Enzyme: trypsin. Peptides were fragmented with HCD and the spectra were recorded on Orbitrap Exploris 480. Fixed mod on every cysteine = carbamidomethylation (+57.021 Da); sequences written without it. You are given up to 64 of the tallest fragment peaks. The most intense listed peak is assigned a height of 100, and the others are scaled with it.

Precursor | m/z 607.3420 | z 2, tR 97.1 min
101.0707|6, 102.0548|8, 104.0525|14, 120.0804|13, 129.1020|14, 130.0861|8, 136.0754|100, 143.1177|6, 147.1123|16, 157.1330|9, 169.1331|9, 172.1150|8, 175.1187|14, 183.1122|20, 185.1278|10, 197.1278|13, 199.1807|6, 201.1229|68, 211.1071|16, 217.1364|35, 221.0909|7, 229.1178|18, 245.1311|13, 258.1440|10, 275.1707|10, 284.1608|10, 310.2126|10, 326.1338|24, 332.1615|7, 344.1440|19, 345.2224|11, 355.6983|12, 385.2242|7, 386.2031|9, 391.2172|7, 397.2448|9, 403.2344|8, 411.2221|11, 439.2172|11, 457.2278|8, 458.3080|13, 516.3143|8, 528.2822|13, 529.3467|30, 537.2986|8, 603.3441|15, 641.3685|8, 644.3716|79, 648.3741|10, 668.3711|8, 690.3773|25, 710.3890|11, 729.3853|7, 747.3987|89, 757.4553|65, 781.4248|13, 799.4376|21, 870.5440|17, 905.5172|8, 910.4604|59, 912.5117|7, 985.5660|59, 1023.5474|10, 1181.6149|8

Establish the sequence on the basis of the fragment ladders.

The precursor ion (m/z 607.3420, charge 2+) has a neutral mass of 1212.669 Da.

Reading from the C-terminal end, the y series starts at water plus a proton (19.018):
y1 175.1187: +156.1009 = R
y3 345.2224: +170.1037 = a gap that fits A + V, or G + L/I (order open)
y4 458.3080: +113.0856 = L/I
y5 529.3467: +71.0387 = A
y6 644.3716: +115.0249 = D
y7 757.4553: +113.0837 = L/I
y8 870.5440: +113.0887 = L/I
y9 985.5660: +115.0220 = D
Mass difference, last y ion to MH+: 228.11 = a gap that fits D + L/I, or E + V, or M + P (order open)

b series, read from the N-terminus, starting from a proton (1.007):
b2 229.1178: +228.1105 = a gap that fits D + L/I, or E + V, or M + P (order open)
b3 344.1440: +115.0262 = D
b4 457.2278: +113.0838 = L/I

From these steps alone: [gap 228.1105]DLLDAL[gap 170.1037]R. I and L are not distinguished.

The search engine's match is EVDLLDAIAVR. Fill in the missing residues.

The gap of 228.1105 is EV, calculated 228.111.
The gap of 170.1037 is AV, calculated 170.106.
Total: 1212.671 Da calculated, 1212.669 Da from the precursor.

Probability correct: 99%
Identified fragments: 175.12 -> y1; 345.22 -> y3; 458.31 -> y4; 529.35 -> y5; 644.37 -> y6; 757.46 -> y7; 870.54 -> y8; 985.57 -> y9; 229.12 -> b2; 344.14 -> b3; 457.23 -> b4; 211.11 -> b2-H2O; 326.13 -> b3-H2O; 439.22 -> b4-H2O; 102.05 -> a1; 201.12 -> a2
Looks chimeric with: MLSPVLSALYGSSLQQK (3+, m/z 608.00): 147.11 -> y1; 245.13 -> b2; 275.17 -> y2; 332.16 -> b3; 516.31 -> y4; 528.28 -> b5; 603.34 -> y5; 641.37 -> b6; 690.38 -> y6; 747.40 -> y7; 799.44 -> b8; 910.46 -> y8; 1023.55 -> y9; 1181.61 -> y11